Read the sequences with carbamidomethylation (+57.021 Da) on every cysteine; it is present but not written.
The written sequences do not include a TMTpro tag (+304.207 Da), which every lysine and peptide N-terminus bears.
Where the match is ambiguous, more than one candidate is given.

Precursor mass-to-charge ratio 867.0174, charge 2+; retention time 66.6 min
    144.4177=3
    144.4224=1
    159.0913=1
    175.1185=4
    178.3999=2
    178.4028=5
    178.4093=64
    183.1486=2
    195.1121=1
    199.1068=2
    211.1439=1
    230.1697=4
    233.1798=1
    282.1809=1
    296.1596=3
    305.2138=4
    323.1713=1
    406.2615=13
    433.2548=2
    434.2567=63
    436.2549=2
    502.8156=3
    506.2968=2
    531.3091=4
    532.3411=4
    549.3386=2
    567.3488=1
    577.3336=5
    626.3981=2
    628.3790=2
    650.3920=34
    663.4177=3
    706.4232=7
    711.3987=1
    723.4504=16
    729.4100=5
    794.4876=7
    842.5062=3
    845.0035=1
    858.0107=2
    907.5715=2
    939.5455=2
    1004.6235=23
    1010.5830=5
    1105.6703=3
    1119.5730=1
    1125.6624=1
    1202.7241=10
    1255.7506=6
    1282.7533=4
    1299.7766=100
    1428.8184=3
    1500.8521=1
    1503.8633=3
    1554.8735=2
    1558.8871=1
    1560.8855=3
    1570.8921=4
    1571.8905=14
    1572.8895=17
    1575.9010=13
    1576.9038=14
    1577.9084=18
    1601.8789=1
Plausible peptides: {"EPPTPIAPPQLLR": "99%"}
Chemical formula: C74[13C]7H134N18[15N]2O21; Precursor error: -0.3 ppm; Matched intensity: 63%; Backbone bonds with an ion: 9 of 12; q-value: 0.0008; Source protein: Receptor-type tyrosine-protein phosphatase U (PTPRU, Q92729); Measured neutral mass: 1732.020 Da
Peak annotations:
m/z 175.12: y1
m/z 626.40: y5
m/z 723.45: y6
m/z 794.49: y7
m/z 907.57: y8
m/z 1004.62: y9
m/z 502.82: y9^2
m/z 1105.67: y10
m/z 1202.72: y11
m/z 1299.78: y12
m/z 650.39: y12^2
m/z 434.26: b1
m/z 531.31: b2
m/z 729.41: b4
m/z 939.55: b6
m/z 1010.58: b7
m/z 706.42: y6-17
m/z 1282.75: y12-17
m/z 711.40: b4-18
m/z 406.26: a1
m/z 858.01: precursor-18^2
m/z 183.15: int(PI-28)
m/z 195.11: int(PP)
m/z 199.11: int(PT)
m/z 211.14: int(PI)
m/z 282.18: int(PIA)
m/z 296.16: int(PPT)
m/z 323.17: int(PPQ)
m/z 436.25: int(PPQL)
m/z 506.30: int(PPTPI)
m/z 549.34: int(PPQLL)
m/z 577.33: int(PPTPIA)
m/z 305.21: tag ion

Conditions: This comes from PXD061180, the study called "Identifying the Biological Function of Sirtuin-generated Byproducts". Derived from Homo sapiens. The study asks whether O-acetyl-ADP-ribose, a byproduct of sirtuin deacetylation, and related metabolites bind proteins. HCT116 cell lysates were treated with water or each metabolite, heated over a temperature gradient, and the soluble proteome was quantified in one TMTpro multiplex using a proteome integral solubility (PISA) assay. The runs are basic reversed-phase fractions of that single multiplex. Experimental condition: strain: HCT116; material: cell lysate; extract: soluble fraction after 48-58 °C heat gradient; multiplexed treatments: water control, O-acetyl-ADP-ribose, ADP-ribose, nicotinamide, NAD, AMP (1 mM each). Digested with trypsin. Acquired on Orbitrap Fusion Lumos with HCD.